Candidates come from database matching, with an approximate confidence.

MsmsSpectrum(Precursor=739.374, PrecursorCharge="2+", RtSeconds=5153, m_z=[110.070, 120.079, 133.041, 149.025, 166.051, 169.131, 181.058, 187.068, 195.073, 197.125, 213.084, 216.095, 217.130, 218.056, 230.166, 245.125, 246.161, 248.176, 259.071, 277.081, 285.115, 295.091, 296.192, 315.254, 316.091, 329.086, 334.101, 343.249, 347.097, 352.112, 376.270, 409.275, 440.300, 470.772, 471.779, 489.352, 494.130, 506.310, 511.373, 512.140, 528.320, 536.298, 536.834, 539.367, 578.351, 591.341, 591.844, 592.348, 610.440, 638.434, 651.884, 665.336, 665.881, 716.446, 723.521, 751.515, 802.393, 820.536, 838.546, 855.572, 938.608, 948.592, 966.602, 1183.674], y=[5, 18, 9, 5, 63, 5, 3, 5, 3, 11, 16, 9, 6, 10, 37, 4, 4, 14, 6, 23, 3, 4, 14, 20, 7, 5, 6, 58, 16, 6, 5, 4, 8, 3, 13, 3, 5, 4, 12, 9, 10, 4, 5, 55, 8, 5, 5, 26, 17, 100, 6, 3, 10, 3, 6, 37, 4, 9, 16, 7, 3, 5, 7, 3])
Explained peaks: immonium C(cam) = 133.041; y1 = 166.051; internal PV-CO = 169.131; internal GE = 187.068; internal PV = 197.125; internal SQ = 216.095; internal C(cam)G = 218.056; intact tag = 230.166; y2-H2O = 277.081; y2 = 295.091; internal PVV = 296.192; a1 = 315.254; internal C(cam)GE-H2O = 329.086; y3-H2O = 334.101; b1 = 343.249; internal C(cam)GE = 347.097; y3 = 352.112; internal PVVI = 409.275; b2 = 440.300; y4-H2O = 494.130; a3 = 511.373; y4 = 512.140; b3 = 539.367; a4 = 610.440; b4 = 638.434; a5 = 723.521; b5 = 751.515; b6-H2O = 820.536; b6 = 838.546; a7 = 938.608; b7-H2O = 948.592; b7 = 966.602
Peptide call: (tmt)-LPVVISQC(cam)GEM(ox)
Certainty: very strong
Formula: C60[13C]4H109N14[15N]O20S2; Calculated monoisotopic mass: 1476.7519 Da; Intensity explained: 73%; Cleavages seen: 10 of 10; Precursor neutral mass: 1476.733 Da; Order taken from the database: none

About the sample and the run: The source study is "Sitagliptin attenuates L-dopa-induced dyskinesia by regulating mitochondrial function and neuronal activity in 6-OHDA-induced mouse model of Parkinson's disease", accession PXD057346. The sample derives from Mus musculus. Conditions of this sample: run type: fraction series; material: striatum; mixed conditions: vehicle + L-dopa and sitagliptin + L-dopa; fraction: fraction 07. Proteins were digested with trypsin. Which instrument and fragmentation? Orbitrap Exploris 240 and HCD.